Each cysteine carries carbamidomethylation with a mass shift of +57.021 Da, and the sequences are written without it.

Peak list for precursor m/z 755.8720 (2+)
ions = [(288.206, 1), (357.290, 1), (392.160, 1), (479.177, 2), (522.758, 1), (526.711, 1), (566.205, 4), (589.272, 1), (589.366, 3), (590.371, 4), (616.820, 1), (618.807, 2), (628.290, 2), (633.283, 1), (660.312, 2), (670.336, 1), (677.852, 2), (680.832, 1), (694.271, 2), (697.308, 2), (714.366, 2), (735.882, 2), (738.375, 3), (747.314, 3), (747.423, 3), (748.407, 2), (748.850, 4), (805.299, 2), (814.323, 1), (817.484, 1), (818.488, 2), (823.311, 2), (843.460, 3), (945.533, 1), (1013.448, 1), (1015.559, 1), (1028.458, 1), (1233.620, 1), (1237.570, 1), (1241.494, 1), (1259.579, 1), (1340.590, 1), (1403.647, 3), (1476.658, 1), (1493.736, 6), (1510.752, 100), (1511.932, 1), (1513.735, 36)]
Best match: FDDTSQEVSK[hydroxyisobutyryl]LR
Chance of being right: 40%
Other possibilities: other [60%]
Fragment annotation: y2 at 288.206 | b4 at 479.177 | b5 at 566.205 | y4 at 589.366 | b11-NH3^2 at 660.312 | b6 at 694.271 | b7-H2O at 805.299 | y6 at 817.484 | b7 at 823.311 | y7 at 945.533 | y8-NH3 at 1015.559

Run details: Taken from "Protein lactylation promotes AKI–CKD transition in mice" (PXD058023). Source organism: Mus musculus. Protease for the digest: trypsin. Recorded on timsTOF Pro. Fragment m/z values are singly charged equivalents where a charge could be assigned, and as recorded otherwise.